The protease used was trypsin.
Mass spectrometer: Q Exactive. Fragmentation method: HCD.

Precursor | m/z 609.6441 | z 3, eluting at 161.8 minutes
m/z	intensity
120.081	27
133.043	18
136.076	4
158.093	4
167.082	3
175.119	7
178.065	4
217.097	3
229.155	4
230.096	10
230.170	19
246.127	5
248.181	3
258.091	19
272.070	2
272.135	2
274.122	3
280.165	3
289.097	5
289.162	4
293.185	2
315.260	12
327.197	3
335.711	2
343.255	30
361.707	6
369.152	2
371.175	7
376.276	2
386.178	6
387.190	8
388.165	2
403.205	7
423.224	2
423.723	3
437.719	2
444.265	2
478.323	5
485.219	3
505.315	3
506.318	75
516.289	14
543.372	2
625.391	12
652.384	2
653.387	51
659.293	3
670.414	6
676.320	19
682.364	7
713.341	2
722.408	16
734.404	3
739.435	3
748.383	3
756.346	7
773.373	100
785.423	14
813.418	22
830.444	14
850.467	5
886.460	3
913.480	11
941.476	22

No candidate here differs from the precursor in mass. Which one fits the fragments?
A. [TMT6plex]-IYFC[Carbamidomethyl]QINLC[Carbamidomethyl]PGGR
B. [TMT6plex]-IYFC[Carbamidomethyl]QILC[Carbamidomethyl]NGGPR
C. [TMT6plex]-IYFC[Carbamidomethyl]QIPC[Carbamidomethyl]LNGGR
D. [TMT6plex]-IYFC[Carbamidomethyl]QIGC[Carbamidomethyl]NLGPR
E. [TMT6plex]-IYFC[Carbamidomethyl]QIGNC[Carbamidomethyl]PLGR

C ([TMT6plex]-IYFC[Carbamidomethyl]QIPC[Carbamidomethyl]LNGGR).

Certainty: very high
Peaks accounted for:
120.081 → imm(F)
133.043 → imm(C(cam))
136.076 → imm(Y)
158.093 → y1-NH3
175.119 → y1
230.096 → PC[Carbamidomethyl]-CO internal
230.170 → whole tag
246.127 → C[Carbamidomethyl]L-CO internal
258.091 → PC[Carbamidomethyl] internal
272.135 → y3-NH3
274.122 → C[Carbamidomethyl]L internal
289.097 → C[Carbamidomethyl]Q internal
289.162 → y3
315.260 → a1
343.255 → b1
371.175 → IPC[Carbamidomethyl] internal
386.178 → y4-NH3
387.190 → y7++
388.165 → C[Carbamidomethyl]LN internal
403.205 → y4
478.323 → a2
485.219 → PC[Carbamidomethyl]LN internal
506.318 → b2
516.289 → y5
625.391 → a3
653.387 → b3
659.293 → y6-NH3
676.320 → y6
756.346 → y7-NH3
773.373 → y7
785.423 → a4
813.418 → b4
886.460 → y8
913.480 → a5
941.476 → b5